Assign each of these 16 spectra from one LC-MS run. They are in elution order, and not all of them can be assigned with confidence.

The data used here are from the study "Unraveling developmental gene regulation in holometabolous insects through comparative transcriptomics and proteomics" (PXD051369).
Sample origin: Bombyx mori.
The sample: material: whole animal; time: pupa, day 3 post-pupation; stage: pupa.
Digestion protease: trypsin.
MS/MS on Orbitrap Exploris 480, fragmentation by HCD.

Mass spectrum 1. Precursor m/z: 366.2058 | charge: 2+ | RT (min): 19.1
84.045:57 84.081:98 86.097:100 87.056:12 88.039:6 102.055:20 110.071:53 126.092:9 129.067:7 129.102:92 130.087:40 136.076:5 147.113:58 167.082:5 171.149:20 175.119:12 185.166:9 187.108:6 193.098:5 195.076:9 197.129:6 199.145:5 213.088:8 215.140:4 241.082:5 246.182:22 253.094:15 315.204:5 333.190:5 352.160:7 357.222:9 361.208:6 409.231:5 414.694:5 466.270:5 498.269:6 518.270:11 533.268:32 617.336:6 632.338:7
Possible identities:
1) VVAESAR | 0.90
Modifications: none
Formula: C30H54N10O11
Bonds covered: 4 of 6
Measured neutral mass: 730.397 Da
Peak assignments: 84.045 Imm-E-H2O | 102.055 Imm-E | 171.149 a2 | 175.119 y1 | 199.145 b2 | 333.190 y3 | 533.268 y5 | 632.338 y6

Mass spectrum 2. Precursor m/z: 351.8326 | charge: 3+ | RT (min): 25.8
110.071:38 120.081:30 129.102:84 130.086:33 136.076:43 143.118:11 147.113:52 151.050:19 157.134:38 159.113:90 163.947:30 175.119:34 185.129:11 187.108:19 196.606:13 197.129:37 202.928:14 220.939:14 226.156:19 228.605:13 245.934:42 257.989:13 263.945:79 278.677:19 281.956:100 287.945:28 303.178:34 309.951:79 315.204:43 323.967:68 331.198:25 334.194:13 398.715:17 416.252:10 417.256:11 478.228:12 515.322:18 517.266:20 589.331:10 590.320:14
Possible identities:
1) AGHM(ox)APYYK | 0.60
Measured neutral mass: 1052.476 Da
Peak assignments: 110.071 Imm-H | 129.102 y1-H2O | 130.086 y1-NH3 | 136.076 Imm-Y | 147.113 y1

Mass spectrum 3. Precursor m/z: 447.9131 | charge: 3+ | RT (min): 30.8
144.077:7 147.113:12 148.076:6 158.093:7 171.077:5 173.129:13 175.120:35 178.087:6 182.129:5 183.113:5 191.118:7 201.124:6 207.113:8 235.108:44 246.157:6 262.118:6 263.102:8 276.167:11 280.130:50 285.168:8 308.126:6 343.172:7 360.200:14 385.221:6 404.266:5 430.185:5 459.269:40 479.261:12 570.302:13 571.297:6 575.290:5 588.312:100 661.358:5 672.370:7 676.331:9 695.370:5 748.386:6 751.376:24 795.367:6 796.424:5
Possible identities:
1) LRDERPSALER | 0.90
Modifications: none
Formula: C55H96N20O19
Bonds covered: 3 of 10
Measured neutral mass: 1340.717 Da
Peak assignments: 158.093 y1-NH3 | 175.120 y1 | 385.221 b3 | 479.261 y8(2+) | 672.370 y6

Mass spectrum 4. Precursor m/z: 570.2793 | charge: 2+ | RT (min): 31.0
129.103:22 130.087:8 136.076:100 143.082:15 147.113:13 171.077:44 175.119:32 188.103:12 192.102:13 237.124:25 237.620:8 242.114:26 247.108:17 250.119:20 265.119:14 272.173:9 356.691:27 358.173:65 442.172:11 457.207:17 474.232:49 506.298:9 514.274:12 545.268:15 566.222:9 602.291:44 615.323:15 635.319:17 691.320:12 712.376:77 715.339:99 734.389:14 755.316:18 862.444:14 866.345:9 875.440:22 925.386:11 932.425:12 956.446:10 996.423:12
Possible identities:
1) YTYPTTHTR | 0.99
Modifications: none
Formula: C51H74N14O16
Bonds covered: 5 of 8
Measured neutral mass: 1138.544 Da
Peak assignments: 136.076 Imm-Y | 175.119 y1 | 237.124 a2 | 247.108 b2-H2O | 265.119 b2 | 356.691 y6(2+) | 514.274 y4 | 615.323 y5 | 712.376 y6 | 875.440 y7

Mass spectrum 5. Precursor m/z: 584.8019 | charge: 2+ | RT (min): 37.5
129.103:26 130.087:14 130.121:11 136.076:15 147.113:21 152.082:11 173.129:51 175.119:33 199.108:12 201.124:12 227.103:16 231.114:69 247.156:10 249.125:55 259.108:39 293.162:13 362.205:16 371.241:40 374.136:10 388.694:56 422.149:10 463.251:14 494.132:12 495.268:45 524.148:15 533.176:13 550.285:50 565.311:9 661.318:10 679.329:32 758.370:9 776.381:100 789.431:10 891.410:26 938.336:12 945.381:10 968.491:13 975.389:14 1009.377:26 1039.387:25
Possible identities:
1) SLDAEIQQHK | 0.60
Measured neutral mass: 1167.589 Da
Peak assignments: 129.103 y1-H2O | 130.087 y1-NH3 | 147.113 y1 | 173.129 a2 | 201.124 b2 | 968.491 y8
Likely co-fragmented peptide: EFDPESTGGTK (2+), giving 362.205 y4 | 463.251 y5 | 550.285 y6 | 679.329 y7 | 776.381 y8 | 891.410 y9

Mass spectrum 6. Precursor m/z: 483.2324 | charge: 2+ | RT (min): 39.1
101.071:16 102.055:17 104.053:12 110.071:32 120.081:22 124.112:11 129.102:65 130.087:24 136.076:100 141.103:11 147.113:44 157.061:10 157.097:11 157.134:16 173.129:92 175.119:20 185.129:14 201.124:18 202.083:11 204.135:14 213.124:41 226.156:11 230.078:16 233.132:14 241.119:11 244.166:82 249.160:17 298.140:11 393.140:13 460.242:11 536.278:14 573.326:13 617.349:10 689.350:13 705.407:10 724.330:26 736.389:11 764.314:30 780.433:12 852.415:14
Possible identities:
1) NDYITDPK | 0.99
Modifications: none
Formula: C42H64N10O16
Bonds covered: 5 of 7
Measured neutral mass: 964.450 Da
Peak assignments: 129.102 y1-H2O | 130.087 y1-NH3 | 136.076 Imm-Y | 147.113 y1 | 202.083 a2 | 226.156 y2-H2O | 230.078 b2 | 244.166 y2 | 393.140 b3 | 460.242 y4 | 573.326 y5 | 736.389 y6

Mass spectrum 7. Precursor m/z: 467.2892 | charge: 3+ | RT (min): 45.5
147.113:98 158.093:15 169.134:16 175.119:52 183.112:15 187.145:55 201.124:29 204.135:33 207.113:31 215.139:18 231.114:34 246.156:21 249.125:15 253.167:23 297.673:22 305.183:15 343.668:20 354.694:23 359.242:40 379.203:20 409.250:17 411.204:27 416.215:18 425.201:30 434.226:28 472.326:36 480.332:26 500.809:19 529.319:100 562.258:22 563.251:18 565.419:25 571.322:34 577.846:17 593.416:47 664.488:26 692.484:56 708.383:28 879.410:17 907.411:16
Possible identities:
1) LRPLIVHGNGPVK | 0.99
Modifications: none
Formula: C64H110N20O15
Bonds covered: 8 of 12
Measured neutral mass: 1398.846 Da
Peak assignments: 147.113 y1 | 175.119 b3-H2O(2+) | 253.167 b2-NH3 | 354.694 y7(2+) | 480.332 b4 | 500.809 b9(2+) | 529.319 b10(2+) | 565.419 a5 | 571.322 y6 | 577.846 b11(2+) | 593.416 b5 | 664.488 a6 | 692.484 b6 | 708.383 y7

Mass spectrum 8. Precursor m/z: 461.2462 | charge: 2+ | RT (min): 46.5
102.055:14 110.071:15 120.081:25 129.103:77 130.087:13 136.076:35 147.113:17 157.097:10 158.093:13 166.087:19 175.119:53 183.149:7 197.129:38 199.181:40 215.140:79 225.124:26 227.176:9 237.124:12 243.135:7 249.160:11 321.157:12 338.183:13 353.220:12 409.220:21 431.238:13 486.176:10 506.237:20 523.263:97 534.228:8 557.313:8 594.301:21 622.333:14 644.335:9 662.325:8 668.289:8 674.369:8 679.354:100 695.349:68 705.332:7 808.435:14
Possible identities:
1) ELGVNAYR | 0.90
Modifications: none
Formula: C40H64N12O13
Bonds covered: 6 of 7
Measured neutral mass: 920.478 Da
Peak assignments: 102.055 a1 | 129.103 GV-CO internal | 136.076 Imm-Y | 157.097 GV internal | 158.093 y1-NH3 | 175.119 y1 | 215.140 a2 | 225.124 b2-H2O | 243.135 b2 | 321.157 y2-NH3 | 338.183 y2 | 409.220 y3 | 506.237 y4-NH3 | 523.263 y4 | 622.333 y5 | 662.325 y6-NH3 | 679.354 y6
Likely co-fragmented peptide: LLTYNAAR (2+), giving 227.176 b2 | 431.238 y4 | 594.301 y5 | 695.349 y6 | 808.435 y7

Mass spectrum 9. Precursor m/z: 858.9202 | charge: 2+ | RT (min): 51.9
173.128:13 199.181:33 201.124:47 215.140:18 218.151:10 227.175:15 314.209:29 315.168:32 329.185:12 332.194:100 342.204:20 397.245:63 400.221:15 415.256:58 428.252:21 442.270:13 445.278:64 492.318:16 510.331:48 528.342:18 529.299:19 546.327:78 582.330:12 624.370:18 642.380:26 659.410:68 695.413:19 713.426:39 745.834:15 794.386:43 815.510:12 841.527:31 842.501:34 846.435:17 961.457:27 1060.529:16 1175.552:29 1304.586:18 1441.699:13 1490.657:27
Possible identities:
1) LLDAEDVDTTRPDEK | 0.99
Modifications: none
Formula: C71H117N19O30
Bonds covered: 8 of 14
Measured neutral mass: 1715.826 Da
Peak assignments: 199.181 a2 | 227.175 b2 | 314.209 a3 | 342.204 b3 | 745.834 y13(2+) | 846.435 y7 | 961.457 y8 | 1060.529 y9 | 1175.552 y10 | 1304.586 y11 | 1441.699 b13 | 1490.657 y13

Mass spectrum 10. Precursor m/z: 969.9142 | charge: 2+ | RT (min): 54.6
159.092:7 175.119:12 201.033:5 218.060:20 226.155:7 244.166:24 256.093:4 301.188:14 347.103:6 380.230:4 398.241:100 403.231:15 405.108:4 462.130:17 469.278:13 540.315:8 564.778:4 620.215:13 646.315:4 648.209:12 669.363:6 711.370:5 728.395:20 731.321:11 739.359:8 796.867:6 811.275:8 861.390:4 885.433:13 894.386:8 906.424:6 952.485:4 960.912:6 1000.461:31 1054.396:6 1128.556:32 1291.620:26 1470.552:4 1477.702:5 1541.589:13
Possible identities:
1) GC(cam)EDWYKDSEEAAPGPK | 0.99
Modifications: carbamidomethylation on C2
Formula: C83H119N21O31S
Bonds covered: 13 of 16
Measured neutral mass: 1937.814 Da
Peak assignments: 159.092 Imm-W | 218.060 b2 | 226.155 y2-H2O | 244.166 y2 | 301.188 y3 | 347.103 b3 | 380.230 y4-H2O | 398.241 y4 | 405.108 C(cam)ED internal | 462.130 b4 | 469.278 y5 | 540.315 y6 | 564.778 y11(2+) | 620.215 a5 | 646.315 y12(2+) | 648.209 b5 | 669.363 y7 | 739.359 y13(2+) | 796.867 y14(2+) | 811.275 b6 | 861.390 y15(2+) | 885.433 y9 | 960.912 prec-H2O(2+) | 1000.461 y10 | 1054.396 b8 | 1128.556 y11 | 1291.620 y12 | 1470.552 b12 | 1477.702 y13 | 1541.589 b13

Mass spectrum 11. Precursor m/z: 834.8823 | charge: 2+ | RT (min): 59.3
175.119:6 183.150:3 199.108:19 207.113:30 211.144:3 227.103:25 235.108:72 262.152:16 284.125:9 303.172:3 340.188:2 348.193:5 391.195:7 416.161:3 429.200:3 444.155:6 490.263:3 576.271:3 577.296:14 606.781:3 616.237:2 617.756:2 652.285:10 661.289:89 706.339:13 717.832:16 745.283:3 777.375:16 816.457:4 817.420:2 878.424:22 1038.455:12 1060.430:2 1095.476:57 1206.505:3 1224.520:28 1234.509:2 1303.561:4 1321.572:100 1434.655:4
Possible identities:
1) YALPEGC(cam)TAESVESR | 0.99
Modifications: carbamidomethylation on C7
Formula: C69H109N19O27S
Bonds covered: 13 of 14
Measured neutral mass: 1667.750 Da
Peak assignments: 175.119 y1 | 183.150 LP-CO internal | 199.108 PE-CO internal | 207.113 a2 | 211.144 LP internal | 227.103 PE internal | 235.108 b2 | 262.152 y2 | 284.125 PEG internal | 340.188 LPE internal | 348.193 b3 | 391.195 y3 | 444.155 PEGC(cam) internal | 490.263 y4 | 577.296 y5 | 616.237 PEGC(cam)TA internal | 652.285 y12-H2O(2+) | 661.289 y12(2+) | 706.339 y6 | 717.832 y13(2+) | 777.375 y7 | 878.424 y8 | 1038.455 y9 | 1095.476 y10 | 1206.505 y11-H2O | 1224.520 y11 | 1303.561 y12-H2O | 1321.572 y12 | 1434.655 y13

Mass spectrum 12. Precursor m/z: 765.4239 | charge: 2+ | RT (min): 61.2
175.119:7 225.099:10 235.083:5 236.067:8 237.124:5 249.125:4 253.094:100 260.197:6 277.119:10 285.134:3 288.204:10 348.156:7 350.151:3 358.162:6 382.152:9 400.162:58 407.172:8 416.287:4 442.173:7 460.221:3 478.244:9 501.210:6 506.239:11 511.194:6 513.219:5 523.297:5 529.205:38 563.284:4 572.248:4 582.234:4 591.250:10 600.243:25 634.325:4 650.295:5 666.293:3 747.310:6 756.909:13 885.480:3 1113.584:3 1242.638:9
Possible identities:
1) RIQSLTGEVEEIR | 0.90
Modifications: none
Formula: C64H112N20O23
Bonds covered: 4 of 12
Measured neutral mass: 1528.833 Da
Peak assignments: 175.119 y1 | 288.204 y2 | 756.909 prec-NH3(2+) | 885.480 b8 | 1113.584 b10 | 1242.638 b11

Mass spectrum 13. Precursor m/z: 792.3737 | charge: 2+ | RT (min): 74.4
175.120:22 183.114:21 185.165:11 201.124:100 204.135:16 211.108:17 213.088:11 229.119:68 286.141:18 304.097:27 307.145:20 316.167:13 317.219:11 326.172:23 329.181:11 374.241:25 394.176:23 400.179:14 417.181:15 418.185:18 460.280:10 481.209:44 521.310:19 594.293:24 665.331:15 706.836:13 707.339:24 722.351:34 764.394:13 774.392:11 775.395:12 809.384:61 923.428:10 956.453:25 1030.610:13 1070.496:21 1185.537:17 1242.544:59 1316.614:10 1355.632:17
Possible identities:
1) EVIGDNFSGALSSC(cam)K | 0.99
Modifications: carbamidomethylation on C14
Formula: C66H106N18O25S
Bonds covered: 11 of 14
Measured neutral mass: 1582.733 Da
Peak assignments: 201.124 a2 | 211.108 b2-H2O | 229.119 b2 | 286.141 IGD internal | 307.145 y2 | 329.181 SGAL internal | 394.176 y3 | 481.209 y4 | 594.293 y5 | 665.331 y6 | 722.351 y7 | 809.384 y8 | 956.453 y9 | 1070.496 y10 | 1242.544 y12 | 1355.632 y13

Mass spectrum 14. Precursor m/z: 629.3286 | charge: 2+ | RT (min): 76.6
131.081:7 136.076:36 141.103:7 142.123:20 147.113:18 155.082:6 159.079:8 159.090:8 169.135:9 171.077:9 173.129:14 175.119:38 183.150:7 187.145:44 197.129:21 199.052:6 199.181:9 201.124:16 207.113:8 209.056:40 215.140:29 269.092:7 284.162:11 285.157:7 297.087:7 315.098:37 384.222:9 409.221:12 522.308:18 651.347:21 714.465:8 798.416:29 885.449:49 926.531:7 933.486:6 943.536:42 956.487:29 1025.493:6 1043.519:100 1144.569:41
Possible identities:
1) ITSASFELAYR | 0.99
Modifications: none
Formula: C57H88N14O18
Bonds covered: 9 of 10
Measured neutral mass: 1256.643 Da
Peak assignments: 136.076 Imm-Y | 175.119 y1 | 187.145 a2 | 197.129 b2-H2O | 215.140 b2 | 284.162 b3-H2O | 409.221 y3 | 522.308 y4 | 651.347 y5 | 798.416 y6 | 885.449 y7 | 956.487 y8 | 1043.519 y9 | 1144.569 y10

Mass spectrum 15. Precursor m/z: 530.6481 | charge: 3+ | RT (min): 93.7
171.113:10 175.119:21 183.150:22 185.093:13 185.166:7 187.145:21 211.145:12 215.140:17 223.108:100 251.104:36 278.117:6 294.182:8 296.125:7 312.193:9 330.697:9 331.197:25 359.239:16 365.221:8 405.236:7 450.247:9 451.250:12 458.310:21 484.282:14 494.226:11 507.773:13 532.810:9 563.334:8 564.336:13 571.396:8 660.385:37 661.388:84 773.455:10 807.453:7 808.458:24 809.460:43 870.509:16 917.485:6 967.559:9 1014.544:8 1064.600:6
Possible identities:
1) LTPITPPPSDIVIAR | 0.99
Modifications: none
Formula: C73H124N18O21
Bonds covered: 10 of 14
Measured neutral mass: 1588.922 Da
Peak assignments: 175.119 y1 | 187.145 a2 | 215.140 b2 | 294.182 b3-H2O | 312.193 b3 | 359.239 y3 | 458.310 y4 | 484.282 y9(2+) | 494.226 PPPSD internal | 532.810 y10(2+) | 571.396 y5 | 773.455 y7 | 870.509 y8 | 967.559 y9
Likely co-fragmented peptide: SYFPIQFR (2+), giving 251.104 b2 | 450.247 y3 | 563.334 y4 | 660.385 y5 | 807.453 y6

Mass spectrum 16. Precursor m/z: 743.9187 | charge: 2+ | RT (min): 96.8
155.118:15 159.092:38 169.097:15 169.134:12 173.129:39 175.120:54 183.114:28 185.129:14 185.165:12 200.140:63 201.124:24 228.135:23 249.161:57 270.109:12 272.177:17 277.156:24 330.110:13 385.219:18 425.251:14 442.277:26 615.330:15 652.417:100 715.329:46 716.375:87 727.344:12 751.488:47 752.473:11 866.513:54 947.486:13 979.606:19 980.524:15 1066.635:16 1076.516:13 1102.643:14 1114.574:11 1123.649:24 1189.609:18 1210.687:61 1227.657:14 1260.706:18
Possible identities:
1) IYSGSIDVPIPAVR | 0.99
Modifications: none
Formula: C68H111N17O20
Bonds covered: 9 of 13
Measured neutral mass: 1485.823 Da
Peak assignments: 169.097 PA internal | 173.129 SI-CO internal | 175.120 y1 | 183.114 SI-H2O internal | 201.124 SI internal | 249.161 a2 | 277.156 b2 | 425.251 y4-NH3 | 442.277 y4 | 652.417 y6 | 751.488 y7 | 866.513 y8 | 979.606 y9 | 1066.635 y10 | 1123.649 y11 | 1210.687 y12